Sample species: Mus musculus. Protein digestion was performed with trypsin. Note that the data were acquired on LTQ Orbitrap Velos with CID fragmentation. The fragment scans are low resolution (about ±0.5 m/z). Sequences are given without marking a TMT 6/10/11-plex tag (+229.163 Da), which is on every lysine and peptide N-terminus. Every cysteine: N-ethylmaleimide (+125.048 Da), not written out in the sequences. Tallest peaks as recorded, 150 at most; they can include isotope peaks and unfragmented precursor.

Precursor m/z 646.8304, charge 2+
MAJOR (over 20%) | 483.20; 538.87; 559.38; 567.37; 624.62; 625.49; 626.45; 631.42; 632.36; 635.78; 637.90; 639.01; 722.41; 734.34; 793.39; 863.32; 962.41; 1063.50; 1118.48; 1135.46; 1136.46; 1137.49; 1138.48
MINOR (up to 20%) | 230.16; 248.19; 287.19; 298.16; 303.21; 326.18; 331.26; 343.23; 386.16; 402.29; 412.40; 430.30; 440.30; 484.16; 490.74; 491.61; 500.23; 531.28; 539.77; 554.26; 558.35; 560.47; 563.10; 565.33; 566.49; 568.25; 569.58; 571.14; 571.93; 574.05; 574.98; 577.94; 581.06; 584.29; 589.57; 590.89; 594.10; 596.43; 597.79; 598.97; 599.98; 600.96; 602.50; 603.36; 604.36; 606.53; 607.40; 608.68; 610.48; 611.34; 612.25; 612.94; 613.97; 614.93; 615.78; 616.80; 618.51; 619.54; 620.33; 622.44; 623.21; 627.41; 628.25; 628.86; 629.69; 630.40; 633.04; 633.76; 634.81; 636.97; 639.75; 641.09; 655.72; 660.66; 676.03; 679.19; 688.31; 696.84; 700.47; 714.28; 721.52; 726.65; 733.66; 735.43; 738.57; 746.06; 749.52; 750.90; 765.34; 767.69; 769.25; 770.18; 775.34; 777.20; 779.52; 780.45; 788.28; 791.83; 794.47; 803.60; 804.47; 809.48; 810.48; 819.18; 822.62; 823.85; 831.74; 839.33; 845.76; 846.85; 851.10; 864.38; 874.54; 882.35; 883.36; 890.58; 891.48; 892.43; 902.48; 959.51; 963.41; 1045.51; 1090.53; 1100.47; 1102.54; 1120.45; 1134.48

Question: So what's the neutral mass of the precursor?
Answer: Computed: 1291.646 Da. Method: (m/z − 1.00728) × 2.

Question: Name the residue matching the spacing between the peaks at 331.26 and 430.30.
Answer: Peak-to-peak difference 99.04; matches valine (V), residue mass 99.07.

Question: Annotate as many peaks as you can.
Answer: 500.23 y3+, 571.14 y4+, 734.34 y5+, 863.32 y6+, 962.41 y7+, 331.26 b1+, 430.30 b2+, 559.38 b3+, 722.41 b4+, 793.39 b5+, 1118.48 b7+, 386.16 y2-NH3+, 483.20 y3-NH3+, 1100.47 b7-H2O+, 303.21 a1+, 402.29 a2+, 531.28 a3+, 637.90 precursor-H2O++, 484.16 y3-NH3+ iso1, 560.47 b3+ iso1, 735.43 y5+ iso1, 794.47 b5+ iso1, 864.38 y6+ iso1, 963.41 y7+ iso1

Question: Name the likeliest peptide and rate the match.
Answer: TVEYAPCR
Chance of being right: 0.99

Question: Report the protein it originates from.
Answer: Integrin alpha-V (Itgav, P43406), residues 166 to 173.

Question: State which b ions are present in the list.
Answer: b1, b2, b3, b4, b5 and b7.

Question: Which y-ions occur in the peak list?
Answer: y3, y4, y5, y6 and y7.

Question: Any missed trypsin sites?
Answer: No site was missed.